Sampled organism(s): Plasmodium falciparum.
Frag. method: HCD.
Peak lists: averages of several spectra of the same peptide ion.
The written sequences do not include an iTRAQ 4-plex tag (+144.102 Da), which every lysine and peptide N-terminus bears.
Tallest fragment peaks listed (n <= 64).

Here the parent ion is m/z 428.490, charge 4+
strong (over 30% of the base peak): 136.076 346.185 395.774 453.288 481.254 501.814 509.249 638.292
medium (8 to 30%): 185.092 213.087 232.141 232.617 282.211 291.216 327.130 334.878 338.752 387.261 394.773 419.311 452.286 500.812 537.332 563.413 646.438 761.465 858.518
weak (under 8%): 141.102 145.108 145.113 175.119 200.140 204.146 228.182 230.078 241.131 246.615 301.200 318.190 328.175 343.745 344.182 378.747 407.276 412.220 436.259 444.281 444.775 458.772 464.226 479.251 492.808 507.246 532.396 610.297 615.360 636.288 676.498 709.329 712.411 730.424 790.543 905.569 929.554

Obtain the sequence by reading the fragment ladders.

The uncharged mass of the precursor at m/z 428.490 (4+) is 1709.931 Da.

y series, read from the C-terminus, starting from water plus a proton (19.018):
y1 291.216: +272.198 = K(+144.10)
y2 563.413: +272.197 = K(+144.10)
y3 676.498: +113.085 = L/I
y4 790.543: +114.045 = N
y5 905.569: +115.026 = D
Gap between the last y ion and the whole peptide (MH+): 805.37 = a gap of unknown composition

b-ion series, N-terminus onward, starting at 1.007 (a proton):
b1 232.141: +231.134 = S with the terminal +144.10
b2 346.185: +114.044 = N
b3 509.249: +163.064 = Y
b4 638.292: +129.043 = E
b5 709.329: +71.037 = A

The complement of y 905.569 lies 97.05 from b 709.329: P

This spectrum was matched to SNYEAPDNIKK, which has a computed mass of 1709.931 Da. Note that the steps do not separate L from I.

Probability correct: 0.99
Peak labels:
ion	m/z
immonium Y	136.076
tag ion	145.108
int(PD-CO)	185.092
a1	204.146
int(PD)	213.087
int(DN)	230.078
b1	232.141
y2(2+)	282.211
y1	291.216
a2	318.190
int(PDN)	327.130
b2-H2O	328.175
y6(3+)	334.878
y3(2+)	338.752
b2	346.185
y4-NH3(2+)	387.261
y4(2+)	395.774
y5-H2O(2+)	444.281
y5-NH3(2+)	444.775
y5(2+)	453.288
a3	481.254
y6-H2O(2+)	492.808
y6(2+)	501.814
b3	509.249
y7(2+)	537.332
y2	563.413
a4	610.297
int(DNIK)	615.360
b4	638.292
y3	676.498
b5	709.329
int(PDNIK)	712.411
y4	790.543
y5	905.569